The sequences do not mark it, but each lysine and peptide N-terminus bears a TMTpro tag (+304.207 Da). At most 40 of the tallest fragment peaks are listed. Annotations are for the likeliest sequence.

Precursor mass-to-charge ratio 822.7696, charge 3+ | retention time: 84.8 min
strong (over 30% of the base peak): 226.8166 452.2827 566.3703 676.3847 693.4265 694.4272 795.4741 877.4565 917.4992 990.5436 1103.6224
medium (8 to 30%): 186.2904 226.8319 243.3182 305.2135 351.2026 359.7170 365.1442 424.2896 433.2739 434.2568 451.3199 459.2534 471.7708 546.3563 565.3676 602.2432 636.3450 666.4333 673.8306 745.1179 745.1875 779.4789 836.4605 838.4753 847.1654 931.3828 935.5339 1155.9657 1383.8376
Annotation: {"y5": 636.3450, "y7 +TV": 836.4605, "y8 +V": 935.5339, "y10 +PA": 1103.6224, "b1 +Q": 433.2739, "b2 +I": 546.3563, "b5 +TDD": 877.4565, "b6 +L": 990.5436, "whole tag": 305.2135}
ID: QITDDLMNQPAVTVTNFVR
Est. probability: 0.90
Formula: C101[13C]7H177N27[15N]2O34S
Intensity explained: 22%
Bond coverage: 8 of 18
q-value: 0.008
Order taken from the database: T3-D5, M7-Q9, P10-A11, T13-V14, T15-R19

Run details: Protease used: trypsin. The instrument was Orbitrap Fusion Lumos.